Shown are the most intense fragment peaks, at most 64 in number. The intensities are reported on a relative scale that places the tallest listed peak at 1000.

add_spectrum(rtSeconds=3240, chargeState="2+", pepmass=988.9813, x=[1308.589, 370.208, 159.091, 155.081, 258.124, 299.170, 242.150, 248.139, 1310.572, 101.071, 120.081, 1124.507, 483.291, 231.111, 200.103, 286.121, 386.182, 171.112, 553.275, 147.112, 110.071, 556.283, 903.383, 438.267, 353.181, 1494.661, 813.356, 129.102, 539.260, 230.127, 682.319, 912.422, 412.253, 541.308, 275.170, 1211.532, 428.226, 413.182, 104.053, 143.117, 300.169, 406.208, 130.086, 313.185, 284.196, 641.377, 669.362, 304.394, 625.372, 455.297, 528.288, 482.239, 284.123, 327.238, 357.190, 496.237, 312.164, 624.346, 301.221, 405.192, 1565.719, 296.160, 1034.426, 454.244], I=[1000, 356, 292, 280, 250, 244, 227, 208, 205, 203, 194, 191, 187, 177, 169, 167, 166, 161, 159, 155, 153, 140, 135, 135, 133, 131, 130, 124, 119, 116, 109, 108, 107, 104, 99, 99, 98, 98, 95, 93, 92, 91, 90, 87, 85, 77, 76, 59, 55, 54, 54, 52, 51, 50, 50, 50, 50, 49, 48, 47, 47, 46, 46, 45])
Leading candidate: LGIQAWPSPDVMEFMGAK
Match probability: 99%
PTMs: none | Monoisotopic mass: 1975.9536 Da | Intensity explained: 66% | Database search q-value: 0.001 | Neutral mass: 1975.948 Da
Fragment matches: 101.071 Imm-Q | 104.053 Imm-M | 120.081 Imm-F | 129.102 y1-H2O | 130.086 y1-NH3 | 143.117 a2 | 147.112 y1 | 159.091 Imm-W | 171.112 b2 | 200.103 internal QA | 230.127 internal AW-CO | 242.150 internal IQ | 258.124 internal AW | 275.170 y3 | 284.196 b3 | 299.170 internal GIQ | 313.185 internal IQA | 370.208 internal GIQA | 386.182 internal QAW | 406.208 y4 | 412.253 b4 | 455.297 a5 | 483.291 b5 | 496.237 internal PSPDV | 553.275 y5 | 641.377 a6 | 669.362 b6 | 682.319 y6 | 813.356 y7 | 912.422 y8 | 1124.507 y10 | 1211.532 y11 | 1308.589 y12 | 1494.661 y13 | 1565.719 y14

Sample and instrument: Taxonomy: Prorocentrum donghaiense. Proteins were subjected to digestion with trypsin. Spectra were acquired by HCD fragmentation; the instrument was Q Exactive HF.